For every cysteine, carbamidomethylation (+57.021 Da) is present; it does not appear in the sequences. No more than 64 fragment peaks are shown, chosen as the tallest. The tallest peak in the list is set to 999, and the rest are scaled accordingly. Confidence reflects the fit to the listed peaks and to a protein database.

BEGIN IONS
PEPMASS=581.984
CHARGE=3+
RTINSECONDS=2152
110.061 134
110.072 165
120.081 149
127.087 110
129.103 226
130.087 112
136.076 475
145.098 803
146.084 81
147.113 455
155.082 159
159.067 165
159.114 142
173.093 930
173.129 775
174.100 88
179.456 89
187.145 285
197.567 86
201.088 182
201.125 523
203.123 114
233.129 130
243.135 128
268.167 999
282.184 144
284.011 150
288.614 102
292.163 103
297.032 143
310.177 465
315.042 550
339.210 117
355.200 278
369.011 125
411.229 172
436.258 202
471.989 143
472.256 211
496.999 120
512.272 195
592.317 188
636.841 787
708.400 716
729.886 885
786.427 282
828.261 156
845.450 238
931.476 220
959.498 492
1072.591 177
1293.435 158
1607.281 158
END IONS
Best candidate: ATISVAEINHPVTTYK [high]
Mods: none
Share of listed intensity explained: 71%
Cleavages seen: 11 of 15
Source protein: Carboxypeptidase D (CPD, O75976)
Residues: 812-827
Protein's organism: Homo sapiens
Observed mass: 1742.930 Da
Order not fixed by the main ion series: A1-T2, S4-V5, A6-E7, P11-V12
Marked peaks: H immonium 110.072, y1-18 129.103, y1-17 130.087, Y immonium 136.076, a2 145.098, y1 147.113, b2-18 155.082, b2 173.093, internal-IS-28 173.129, internal-AE 201.088, internal-IS 201.125, internal-EI 243.135, b3-18 268.167, y2 310.177, b4-18 355.200, y3 411.229, y4 512.272, y10-18^2 592.317, y11^2 636.841, y6 708.400, y13^2 729.886, y14^2 786.427, y7 845.450, y8 959.498, y9 1072.591

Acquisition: The sample comes from Homo sapiens. Fragmentation was done with HCD.